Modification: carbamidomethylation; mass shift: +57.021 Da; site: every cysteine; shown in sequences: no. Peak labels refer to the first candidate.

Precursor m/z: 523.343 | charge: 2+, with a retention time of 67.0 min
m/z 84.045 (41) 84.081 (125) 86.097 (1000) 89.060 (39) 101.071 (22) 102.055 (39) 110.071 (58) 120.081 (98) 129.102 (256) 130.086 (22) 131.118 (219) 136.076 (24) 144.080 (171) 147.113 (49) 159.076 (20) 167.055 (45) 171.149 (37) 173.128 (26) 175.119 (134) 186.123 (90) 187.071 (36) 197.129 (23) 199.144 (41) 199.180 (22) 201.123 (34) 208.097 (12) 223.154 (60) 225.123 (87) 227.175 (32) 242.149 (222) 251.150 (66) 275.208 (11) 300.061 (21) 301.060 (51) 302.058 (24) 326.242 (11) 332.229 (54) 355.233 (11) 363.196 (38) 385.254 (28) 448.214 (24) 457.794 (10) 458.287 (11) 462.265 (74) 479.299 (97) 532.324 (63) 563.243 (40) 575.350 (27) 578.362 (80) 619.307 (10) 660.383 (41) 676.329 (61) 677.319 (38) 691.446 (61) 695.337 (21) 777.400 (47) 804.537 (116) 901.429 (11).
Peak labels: immonium L/I 86.097; y1-18 129.102; b2 242.149; immonium K-17 84.081; y7 804.537; immonium F 120.081; y4 479.299; internal-GK 186.123; b2-17 225.123; y5 578.362; y4-17 462.265; y6 691.446; y3 332.229; y1 147.113; immonium Q-17 84.045; internal-LI 227.175; internal-LI-28 199.180; y1-17 130.086; immonium Q 101.071; y8-17^2 458.287; b3 355.233; internal-LIV 326.242; y2 275.208
Ranking:
#1 LQLIVFGKK (confidence 99%)
Modifications: none
Bond coverage: 7 of 8
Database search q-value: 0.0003

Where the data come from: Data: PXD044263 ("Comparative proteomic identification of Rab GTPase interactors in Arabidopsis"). The sample was sourced from Arabidopsis thaliana. Liquid-grown seedling roots treated with NAA; DTSSP crosslinking, microsome solubilisation in CHAPS, anti-GFP magnetic bead co-IP; short SDS-PAGE, in-gel trypsin digestion; C18 nanoLC 60 min gradient, Q Exactive HF, top-12 HCD. Experimental condition: strain: Col-0; material: roots; treatment: naphthyl acetic acid; dose: 5 µM; time: 3 days after treatment (17 days growth); medium: 0.3x Murashige and Skoog, 1% sucrose, liquid; extract: anti-GFP co-immunoprecipitation of crosslinked microsomes. enzyme=trypsin.